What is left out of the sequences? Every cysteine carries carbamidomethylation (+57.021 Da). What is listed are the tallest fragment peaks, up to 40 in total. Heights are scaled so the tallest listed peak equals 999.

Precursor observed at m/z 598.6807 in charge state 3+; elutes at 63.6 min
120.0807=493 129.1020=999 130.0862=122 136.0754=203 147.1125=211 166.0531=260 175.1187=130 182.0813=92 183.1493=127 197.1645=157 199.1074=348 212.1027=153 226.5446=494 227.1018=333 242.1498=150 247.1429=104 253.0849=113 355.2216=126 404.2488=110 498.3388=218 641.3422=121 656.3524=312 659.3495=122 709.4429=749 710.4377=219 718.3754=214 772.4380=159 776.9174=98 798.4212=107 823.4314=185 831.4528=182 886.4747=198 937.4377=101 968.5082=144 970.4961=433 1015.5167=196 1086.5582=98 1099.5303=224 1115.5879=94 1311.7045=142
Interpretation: KIAGIPVFHISELNQK - very likely
PTMs: none
Molecular formula: C83H136N22O22
Calculated monoisotopic mass: 1793.0200 Da
Intensity explained: 35%
Bond coverage: 7 of 15
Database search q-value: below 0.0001
Observed mass: 1793.020 Da
Ions assigned: 129.1020 y1-H2O+, 120.0807 immonium F, 656.3524 y11++, 718.3754 y6+, 147.1125 y1+, 831.4528 y7+, 242.1498 IAG internal, 968.5082 y8+, 1311.7045 y11+, 130.0862 y1-NH3+, 776.9174 y14++, 1115.5879 y9+
Further peaks fit a co-eluting peptide: EYRPIINEAPNPLIR, charge 3, m/z 599.00; its peaks: 175.1187 y1+, 498.3388 y4+, 659.3495 b5+, 886.4747 b7+, 1015.5167 b8+, 1086.5582 b9+

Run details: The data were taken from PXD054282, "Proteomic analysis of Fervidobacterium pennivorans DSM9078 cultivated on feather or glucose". The sample was taken from Fervidobacterium pennivorans DSM 9078. Conditions of this sample: strain: DSM 9078; genome: CP003260. The peptides come from proteins digested with trypsin. Note that the instrument was Orbitrap Exploris 480.